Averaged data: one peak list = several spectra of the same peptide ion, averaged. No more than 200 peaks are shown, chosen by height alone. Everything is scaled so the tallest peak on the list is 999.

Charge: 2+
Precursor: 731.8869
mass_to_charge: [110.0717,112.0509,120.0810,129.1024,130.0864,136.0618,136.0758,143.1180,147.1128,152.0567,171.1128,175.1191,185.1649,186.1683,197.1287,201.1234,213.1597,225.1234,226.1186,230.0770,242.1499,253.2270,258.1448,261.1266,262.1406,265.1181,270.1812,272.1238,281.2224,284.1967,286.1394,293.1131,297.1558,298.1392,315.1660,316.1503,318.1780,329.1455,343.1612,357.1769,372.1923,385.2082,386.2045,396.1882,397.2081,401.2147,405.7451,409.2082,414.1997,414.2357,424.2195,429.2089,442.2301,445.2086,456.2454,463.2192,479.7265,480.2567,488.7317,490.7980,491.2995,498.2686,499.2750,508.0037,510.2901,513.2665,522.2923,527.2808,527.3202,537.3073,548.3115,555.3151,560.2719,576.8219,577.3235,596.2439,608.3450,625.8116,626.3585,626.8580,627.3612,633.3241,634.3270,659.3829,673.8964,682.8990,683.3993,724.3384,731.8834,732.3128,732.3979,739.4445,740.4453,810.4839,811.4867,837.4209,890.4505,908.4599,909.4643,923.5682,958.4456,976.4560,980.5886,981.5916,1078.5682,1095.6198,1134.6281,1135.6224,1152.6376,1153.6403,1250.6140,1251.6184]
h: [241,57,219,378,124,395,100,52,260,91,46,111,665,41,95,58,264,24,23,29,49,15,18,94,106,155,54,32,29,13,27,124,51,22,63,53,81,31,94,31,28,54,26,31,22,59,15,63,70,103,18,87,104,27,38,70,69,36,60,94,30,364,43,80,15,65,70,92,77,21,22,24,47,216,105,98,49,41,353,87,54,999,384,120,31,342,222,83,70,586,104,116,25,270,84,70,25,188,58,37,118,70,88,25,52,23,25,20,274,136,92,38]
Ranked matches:
1. IVGDGIAIKPT(+79.97)GNK (high, 99%)
Modifications: phosphorylation on T11
Elemental formula: C61H108N17O22P
Explained intensity: 49%
From protein: PTS system glucose-specific EIIA component (crr, P69783)
Protein positions: 46-59
Fragment ions:
185.1649 a2
129.1024 y1-H2O
498.2686 y5-H3PO4
682.8990 p-H3PO4++
1152.6376 y12-H3PO4
810.4839 y8-H3PO4
213.1597 b2
147.1128 y1
683.3993 p-H3PO4++ iso1
576.8219 y12-H3PO4++
908.4599 y8
1153.6403 y12-H3PO4 iso1
130.0864 y1-NH3
577.3235 y12-H3PO4++ iso1
442.2301 b5
414.2357 a5
596.2439 y5
343.1612 GDGI internal
490.7980 y10-H3PO4++
1250.6140 y12
980.5886 y10-H3PO4
811.4867 y8-H3PO4 iso1
724.3384 y6
318.1780 y3
527.3202 a6
837.4209 y7
731.8834 p++
401.2147 y4-H3PO4
909.4643 y8 iso1
385.2082 b4
270.1812 b3
1078.5682 y10
143.1180 GI-CO internal
608.3450 b7-H2O
242.1499 GIA internal
171.1128 GI internal
499.2750 y5-H3PO4 iso1
625.8116 y12++
186.1683 a2 iso1
1251.6184 y12 iso1
923.5682 y9-H3PO4
272.1238 VGD internal
357.1769 DGIA internal
329.1455 VGDG internal
491.2995 y10-H3PO4++ iso1
230.0770 GDG internal
286.1394 DGI internal
386.2045 b4 iso1
890.4505 y8-H2O
981.5916 y10-H3PO4 iso1
555.3151 b6
1095.6198 y11-H3PO4
548.3115 y11-H3PO4++
537.3073 b6-H2O
424.2195 b5-H2O
405.7451 y8-H3PO4++

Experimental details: Sample: Escherichia coli. Tandem mass spectra were obtained by HCD.